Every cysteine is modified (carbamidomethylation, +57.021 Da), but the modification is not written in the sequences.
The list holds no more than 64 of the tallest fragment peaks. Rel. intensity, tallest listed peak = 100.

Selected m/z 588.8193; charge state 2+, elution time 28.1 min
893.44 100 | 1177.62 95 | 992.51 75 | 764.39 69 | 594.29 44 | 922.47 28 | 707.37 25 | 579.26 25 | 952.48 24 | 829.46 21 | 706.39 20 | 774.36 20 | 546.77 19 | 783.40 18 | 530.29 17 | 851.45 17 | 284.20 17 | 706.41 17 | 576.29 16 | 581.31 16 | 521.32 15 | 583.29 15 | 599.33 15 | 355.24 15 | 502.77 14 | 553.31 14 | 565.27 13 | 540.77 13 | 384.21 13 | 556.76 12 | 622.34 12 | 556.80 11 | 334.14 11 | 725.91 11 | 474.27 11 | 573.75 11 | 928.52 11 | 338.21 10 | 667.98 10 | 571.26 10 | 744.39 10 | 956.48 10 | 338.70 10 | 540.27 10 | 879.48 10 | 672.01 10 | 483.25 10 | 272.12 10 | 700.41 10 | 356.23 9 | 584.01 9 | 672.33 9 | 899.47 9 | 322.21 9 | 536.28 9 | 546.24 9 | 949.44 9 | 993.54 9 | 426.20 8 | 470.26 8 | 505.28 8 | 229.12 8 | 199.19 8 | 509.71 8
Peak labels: 594.29 y5, 707.37 y6 +I, 764.39 y7 +G, 893.44 y8 +E, 992.51 y9 +V, 284.20 b3 +ALV, 470.26 b5 +EG, 530.29 y5-CH4SO, 576.29 y5-H2O, 334.14 M(ox)VS internal
Sequence: ALVEGINM(ox)VSK
ID confidence: 0.99
Calculated monoisotopic mass: 1175.6220 Da | Backbone bonds with an ion: 5 of 10 | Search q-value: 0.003 | Measured neutral mass: 1175.624 Da | Order taken from the database: A1-L2, N7-K11

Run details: Proteins were proteolysed with trypsin. For these measurements the instrument was timsTOF Pro.